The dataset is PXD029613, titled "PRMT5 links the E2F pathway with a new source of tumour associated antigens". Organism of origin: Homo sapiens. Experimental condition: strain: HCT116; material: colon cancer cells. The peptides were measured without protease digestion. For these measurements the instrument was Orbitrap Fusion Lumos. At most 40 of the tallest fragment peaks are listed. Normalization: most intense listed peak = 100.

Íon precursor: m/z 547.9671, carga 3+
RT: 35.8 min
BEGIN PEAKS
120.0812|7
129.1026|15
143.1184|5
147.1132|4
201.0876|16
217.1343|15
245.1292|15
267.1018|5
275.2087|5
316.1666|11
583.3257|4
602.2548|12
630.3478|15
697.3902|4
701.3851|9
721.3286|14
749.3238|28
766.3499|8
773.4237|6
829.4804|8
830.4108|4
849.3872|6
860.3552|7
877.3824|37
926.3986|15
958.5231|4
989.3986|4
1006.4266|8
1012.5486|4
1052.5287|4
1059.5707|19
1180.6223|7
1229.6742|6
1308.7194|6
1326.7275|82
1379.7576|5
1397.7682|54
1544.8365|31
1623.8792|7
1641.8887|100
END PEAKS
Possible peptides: {"PFAPGITEKAPEEKK": "99%"}
PTMs: none
Mass error: +1.3 ppm
Matched intensity: 68%
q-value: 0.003
Protein match: Perilipin-3 (PLIN3, O60664)
Position in protein: 420-434
Taxon: Homo sapiens
Order taken from the database: G5-I6, P11-E13
Annotation:
mz,ion
120.0812,immonium F
129.1026,y1-H2O
147.1132,y1
217.1343,a2
245.1292,b2
275.2087,y2
316.1666,b3
583.3257,b6
630.3478,y5
701.3851,y6
829.4804,y7
958.5231,y8
1012.5486,b10
1059.5707,y9
1229.6742,y11
1308.7194,y12-H2O
1326.7275,y12
1379.7576,y13-H2O
1397.7682,y13
1544.8365,y14
1641.8887,p